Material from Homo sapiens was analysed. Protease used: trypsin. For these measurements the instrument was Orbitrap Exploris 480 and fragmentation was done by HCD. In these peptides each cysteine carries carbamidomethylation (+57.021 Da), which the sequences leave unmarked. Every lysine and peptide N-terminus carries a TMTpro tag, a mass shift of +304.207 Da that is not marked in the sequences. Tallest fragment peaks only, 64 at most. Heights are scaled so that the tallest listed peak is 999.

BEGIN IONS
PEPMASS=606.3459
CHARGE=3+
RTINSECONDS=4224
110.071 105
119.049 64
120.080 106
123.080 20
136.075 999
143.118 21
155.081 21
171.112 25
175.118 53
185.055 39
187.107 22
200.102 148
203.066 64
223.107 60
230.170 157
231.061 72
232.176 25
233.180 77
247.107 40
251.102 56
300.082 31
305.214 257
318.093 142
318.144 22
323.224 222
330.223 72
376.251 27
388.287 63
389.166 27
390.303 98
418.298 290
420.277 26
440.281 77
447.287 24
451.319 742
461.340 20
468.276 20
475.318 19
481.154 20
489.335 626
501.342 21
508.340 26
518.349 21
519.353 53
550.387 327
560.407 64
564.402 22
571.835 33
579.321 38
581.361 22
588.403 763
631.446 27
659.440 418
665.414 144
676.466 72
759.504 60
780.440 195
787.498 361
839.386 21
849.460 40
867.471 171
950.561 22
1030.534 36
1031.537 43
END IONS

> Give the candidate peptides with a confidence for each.
  IAVAQYSDDVK	99%

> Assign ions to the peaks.
- immonium Y, 136.075
- AV-CO internal, 143.118
- AV internal, 171.112
- SD-H2O internal, 185.055
- AQ internal, 200.102
- SD internal, 203.066
- YS-CO internal, 223.107
- DD internal, 231.061
- YS internal, 251.102
- SDD-H2O internal, 300.082
- whole tag, 305.214
- SDD internal, 318.093
- a(1), 390.303
- b(1), 418.298
- y(1), 451.319
- a(2), 461.340
- YSDD internal, 481.154
- b(2), 489.335
- y(2), 550.387
- a(3), 560.407
- b(3), 588.403
- a(4), 631.446
- b(4), 659.440
- y(3), 665.414
- a(5), 759.504
- y(4), 780.440
- b(5), 787.498
- y(5)-H2O, 849.460
- y(5), 867.471
- b(6), 950.561
- y(6), 1030.534
- y(6) iso1, 1031.537

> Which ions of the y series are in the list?
y1, y2, y3, y4, y5 and y6.